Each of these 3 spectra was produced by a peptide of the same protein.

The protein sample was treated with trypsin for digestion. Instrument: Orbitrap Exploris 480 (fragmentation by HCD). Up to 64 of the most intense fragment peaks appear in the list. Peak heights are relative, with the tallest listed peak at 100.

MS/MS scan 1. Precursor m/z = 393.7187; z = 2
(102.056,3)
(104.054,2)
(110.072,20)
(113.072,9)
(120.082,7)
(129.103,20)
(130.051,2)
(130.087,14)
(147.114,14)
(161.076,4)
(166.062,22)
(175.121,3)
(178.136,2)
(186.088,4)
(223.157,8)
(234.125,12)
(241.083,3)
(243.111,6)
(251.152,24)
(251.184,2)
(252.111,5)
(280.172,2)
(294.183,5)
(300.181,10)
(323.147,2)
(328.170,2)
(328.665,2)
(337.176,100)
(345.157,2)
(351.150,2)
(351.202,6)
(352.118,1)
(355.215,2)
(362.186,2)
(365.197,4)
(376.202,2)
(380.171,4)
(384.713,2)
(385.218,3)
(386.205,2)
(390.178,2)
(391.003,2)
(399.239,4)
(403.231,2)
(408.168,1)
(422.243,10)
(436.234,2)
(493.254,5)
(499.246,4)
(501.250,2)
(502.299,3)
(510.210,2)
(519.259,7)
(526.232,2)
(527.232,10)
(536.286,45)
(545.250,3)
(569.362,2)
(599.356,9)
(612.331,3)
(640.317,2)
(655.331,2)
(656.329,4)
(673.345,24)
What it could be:
* IHNAGFK (0.99)
Identified fragments:
H immonium 110.072
F immonium 120.082
y1-H2O+ 129.103
y1-NH3+ 130.087
y1+ 147.114
int NA 186.088
a2+ 223.157
int NAG 243.111
b2+ 251.152
int HN 252.111
y2+ 294.183
int HNA 323.147
y6-NH3++ 328.665
y6++ 337.176
y3+ 351.202
b3+ 365.197
int HNAG 380.171
p-H2O++ 384.713
int NAGF 390.178
y4+ 422.243
b4+ 436.234
b5+ 493.254
y5-NH3+ 519.259
y5+ 536.286
y6+ 673.345

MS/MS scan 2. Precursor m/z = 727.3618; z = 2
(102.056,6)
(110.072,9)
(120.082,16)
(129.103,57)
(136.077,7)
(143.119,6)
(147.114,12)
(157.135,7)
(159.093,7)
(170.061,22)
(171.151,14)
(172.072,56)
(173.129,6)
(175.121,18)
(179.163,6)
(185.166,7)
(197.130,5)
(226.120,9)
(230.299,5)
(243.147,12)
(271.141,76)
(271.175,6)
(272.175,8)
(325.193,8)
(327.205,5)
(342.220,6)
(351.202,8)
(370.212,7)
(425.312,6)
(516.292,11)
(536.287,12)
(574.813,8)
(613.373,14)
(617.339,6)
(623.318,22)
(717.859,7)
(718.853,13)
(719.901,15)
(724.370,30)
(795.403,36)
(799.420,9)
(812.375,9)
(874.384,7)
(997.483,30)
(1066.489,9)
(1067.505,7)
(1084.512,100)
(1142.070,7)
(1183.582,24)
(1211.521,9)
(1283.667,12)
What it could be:
* GNVVSW(ox)ATSGGAGFK (0.90)
Identified fragments:
F immonium 120.082
y1-H2O+ 129.103
y1+ 147.114
W immonium 159.093
b2+ 172.072
a3+ 243.147
b3+ 271.141
y3+ 351.202
b4+ 370.212
y6+ 536.287
y7+ 623.318
p-NH3++ 718.853
y8+ 724.370
y9+ 795.403
y10+ 997.483
y11-H2O+ 1066.489
y11+ 1084.512
y12+ 1183.582

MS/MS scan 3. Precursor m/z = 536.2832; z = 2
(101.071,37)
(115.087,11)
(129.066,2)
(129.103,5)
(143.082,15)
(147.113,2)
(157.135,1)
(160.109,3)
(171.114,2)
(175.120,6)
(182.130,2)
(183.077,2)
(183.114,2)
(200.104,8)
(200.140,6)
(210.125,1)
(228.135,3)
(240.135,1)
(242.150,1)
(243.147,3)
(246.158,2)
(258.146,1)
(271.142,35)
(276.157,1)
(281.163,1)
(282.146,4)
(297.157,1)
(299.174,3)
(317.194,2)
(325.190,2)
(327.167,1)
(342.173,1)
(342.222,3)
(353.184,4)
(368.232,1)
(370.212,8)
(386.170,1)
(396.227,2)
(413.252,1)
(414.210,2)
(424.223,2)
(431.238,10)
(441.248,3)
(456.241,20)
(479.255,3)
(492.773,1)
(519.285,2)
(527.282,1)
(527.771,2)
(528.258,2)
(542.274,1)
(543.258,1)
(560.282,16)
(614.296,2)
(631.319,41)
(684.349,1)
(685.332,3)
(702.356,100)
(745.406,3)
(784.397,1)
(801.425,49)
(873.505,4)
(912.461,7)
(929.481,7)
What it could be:
* AAQVAAENAAR (0.99)
Identified fragments:
Q immonium 101.071
a2+ 115.087
b2+ 143.082
int VA 171.114
y1+ 175.120
int AQ 200.104
int QV-CO 200.140
int QV 228.135
int VAA 242.150
a3+ 243.147
y2+ 246.158
b3+ 271.142
int AQV 299.174
y3+ 317.194
b4-NH3+ 353.184
b4+ 370.212
int AAEN 386.170
a5+ 413.252
y4-NH3+ 414.210
b5-NH3+ 424.223
y4+ 431.238
b5+ 441.248
y9-H2O++ 456.241
p-H2O++ 527.282
p-NH3++ 527.771
y5-H2O+ 542.274
y5-NH3+ 543.258
y5+ 560.282
y6-NH3+ 614.296
y6+ 631.319
y7-H2O+ 684.349
y7-NH3+ 685.332
y7+ 702.356
y8-NH3+ 784.397
y8+ 801.425
y9-NH3+ 912.461
y9+ 929.481

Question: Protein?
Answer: Small ribosomal subunit protein uS11 (rpsK, A0A4P6I3G5, Solidesulfovibrio carbinolicus).

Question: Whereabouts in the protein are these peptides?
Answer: GNVVSWATSGGAGFK (38-52), AAQVAAENAAR (61-71), IHNAGFK (99-105).

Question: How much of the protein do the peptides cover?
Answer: Sequence coverage is 26% (33 of 128 residues).